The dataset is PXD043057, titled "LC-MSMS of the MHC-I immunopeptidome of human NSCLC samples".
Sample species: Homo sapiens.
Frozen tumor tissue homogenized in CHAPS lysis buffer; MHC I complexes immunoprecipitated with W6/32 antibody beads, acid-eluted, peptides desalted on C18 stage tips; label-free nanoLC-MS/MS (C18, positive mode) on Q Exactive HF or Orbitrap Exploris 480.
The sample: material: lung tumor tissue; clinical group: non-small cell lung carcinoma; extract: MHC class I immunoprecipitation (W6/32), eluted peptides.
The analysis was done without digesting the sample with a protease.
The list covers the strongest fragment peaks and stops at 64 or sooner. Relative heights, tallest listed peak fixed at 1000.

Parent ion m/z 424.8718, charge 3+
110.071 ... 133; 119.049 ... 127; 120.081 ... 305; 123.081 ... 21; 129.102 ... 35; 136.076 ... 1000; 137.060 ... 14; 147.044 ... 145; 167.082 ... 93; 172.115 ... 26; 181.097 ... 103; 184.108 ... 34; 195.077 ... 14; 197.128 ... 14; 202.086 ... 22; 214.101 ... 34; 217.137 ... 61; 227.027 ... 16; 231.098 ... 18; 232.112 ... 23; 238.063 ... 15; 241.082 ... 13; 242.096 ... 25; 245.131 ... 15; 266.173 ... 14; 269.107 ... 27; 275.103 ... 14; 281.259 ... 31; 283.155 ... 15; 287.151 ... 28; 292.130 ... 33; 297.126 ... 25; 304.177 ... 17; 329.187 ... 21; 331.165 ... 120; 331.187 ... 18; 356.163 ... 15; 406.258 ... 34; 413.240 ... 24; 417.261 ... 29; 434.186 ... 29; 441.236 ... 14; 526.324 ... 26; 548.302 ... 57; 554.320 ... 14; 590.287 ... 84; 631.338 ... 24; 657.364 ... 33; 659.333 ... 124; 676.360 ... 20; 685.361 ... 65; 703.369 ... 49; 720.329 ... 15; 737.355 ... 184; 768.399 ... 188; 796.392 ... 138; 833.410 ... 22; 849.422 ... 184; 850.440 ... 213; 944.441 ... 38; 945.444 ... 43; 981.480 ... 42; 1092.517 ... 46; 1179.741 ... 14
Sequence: YQMLFRHMF
Probability: 99%
Formula: C60H85N15O12S2 | Calculated mass: 1271.5944 Da | Precursor error: -0.6 ppm | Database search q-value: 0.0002 | Protein match: Gamma-tubulin complex component 2 (TUBGCP2, Q9BSJ2) | Neutral mass: 1271.594 Da | Order not shown by the fragments: Y1-Q2, M8-F9
Assigned peaks: 110.07 [immonium H]; 120.08 [immonium F]; 136.08 [immonium Y]; 217.14 [int(ML-CO)]; 245.13 [int(ML)]; 269.11 [int(HM)]; 275.10 [b2-NH3+]; 292.13 [b2+]; 297.13 [y2+]; 304.18 [int(FR)]; 417.26 [int(LFR)]; 434.19 [y3+]; 441.24 [int(FRH)]; 548.30 [int(MLFR)]; 554.32 [int(LFRH)]; 590.29 [y4+]; 720.33 [y5-NH3+]; 737.36 [y5+]; 833.41 [y6-NH3+]; 850.44 [y6+]; 981.48 [y7+]; 1092.52 [y8-NH3+]